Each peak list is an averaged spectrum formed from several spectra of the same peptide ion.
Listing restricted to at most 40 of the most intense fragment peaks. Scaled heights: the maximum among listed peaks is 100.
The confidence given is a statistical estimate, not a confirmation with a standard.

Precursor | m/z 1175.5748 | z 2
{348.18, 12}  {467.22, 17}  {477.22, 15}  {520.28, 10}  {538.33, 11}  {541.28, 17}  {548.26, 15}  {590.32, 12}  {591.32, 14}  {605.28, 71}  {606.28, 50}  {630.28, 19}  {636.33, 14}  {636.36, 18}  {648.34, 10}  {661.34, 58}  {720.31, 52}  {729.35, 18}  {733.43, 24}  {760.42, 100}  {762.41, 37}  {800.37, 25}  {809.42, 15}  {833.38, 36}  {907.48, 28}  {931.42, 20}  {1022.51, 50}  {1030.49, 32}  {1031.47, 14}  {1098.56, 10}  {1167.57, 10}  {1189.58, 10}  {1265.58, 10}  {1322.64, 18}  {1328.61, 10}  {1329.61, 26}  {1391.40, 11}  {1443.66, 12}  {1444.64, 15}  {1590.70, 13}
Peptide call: ALYELAVFDPSDPVLDPM[+15.9949]WR
Estimated confidence: 0.70
Could also be: ALYELAVFDPSDPVLDPMW[+15.9949]R, 0.30
The doubt is over which residue is modified.
Peaks accounted for (top candidate):
b3	348.18
b4	477.22
y4-CH4SO	541.28
b5	590.32
y4	605.28
y4 M+1	606.28
b6	661.34
y5	720.31
b7	760.42
y6	833.38
b8	907.48
b9	1022.51
y10-CH4SO	1167.57
y11	1328.61
y12	1443.66
y12 M+1	1444.64
y13	1590.70

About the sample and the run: The analysed material came from Zea mays. Fragmentation type: CID.